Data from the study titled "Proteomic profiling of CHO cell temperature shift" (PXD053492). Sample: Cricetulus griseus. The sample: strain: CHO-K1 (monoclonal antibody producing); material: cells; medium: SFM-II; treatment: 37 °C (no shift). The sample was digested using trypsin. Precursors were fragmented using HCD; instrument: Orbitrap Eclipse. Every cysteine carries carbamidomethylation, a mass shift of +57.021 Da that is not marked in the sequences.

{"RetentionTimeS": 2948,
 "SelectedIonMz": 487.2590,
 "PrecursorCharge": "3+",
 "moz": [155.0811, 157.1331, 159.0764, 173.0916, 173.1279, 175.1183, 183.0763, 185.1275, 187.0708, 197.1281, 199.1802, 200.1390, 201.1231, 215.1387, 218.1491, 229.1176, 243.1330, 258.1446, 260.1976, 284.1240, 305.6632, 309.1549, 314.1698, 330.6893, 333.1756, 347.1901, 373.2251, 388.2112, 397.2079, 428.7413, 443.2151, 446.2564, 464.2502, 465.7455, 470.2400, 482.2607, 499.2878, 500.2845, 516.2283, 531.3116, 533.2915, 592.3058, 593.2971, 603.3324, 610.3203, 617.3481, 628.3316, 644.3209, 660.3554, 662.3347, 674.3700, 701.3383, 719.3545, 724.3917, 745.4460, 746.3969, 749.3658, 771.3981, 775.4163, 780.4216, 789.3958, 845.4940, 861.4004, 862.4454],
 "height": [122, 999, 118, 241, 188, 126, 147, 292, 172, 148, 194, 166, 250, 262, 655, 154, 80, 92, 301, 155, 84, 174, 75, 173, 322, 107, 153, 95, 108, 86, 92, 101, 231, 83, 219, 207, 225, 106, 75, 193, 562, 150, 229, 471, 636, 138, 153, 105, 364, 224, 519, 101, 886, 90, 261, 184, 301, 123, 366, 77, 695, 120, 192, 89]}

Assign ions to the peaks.
218.1491: y2 +AK | 333.1756: y3 +D | 446.2564: y4 +I | 533.2915: y5 +S | 662.3347: y6 +E | 719.3545: y7 +G | 243.1330: b2 +EL | 628.3316: b5 +KEQ | 200.1390: y2-H2O | 201.1231: y2-NH3 | 258.1446: y5-H2O++ | 644.3209: y6-H2O | 701.3383: y7-H2O | 482.2607: b4-H2O | 610.3203: b5-H2O | 305.6632: b5-H2O++ | 724.3917: b6-NH3 | 780.4216: b7-H2O | 215.1387: a2 | 499.2878: internal LKEQ

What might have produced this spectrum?
ELKEQLGESIDAK - 99%
Apparently also in the isolation window: ALEEALEAK (2+), giving 185.1275: b2 | 314.1698: b3 | 347.1901: y3 | 443.2151: b4 | 531.3116: y5 | 660.3554: y6 | 789.3958: y7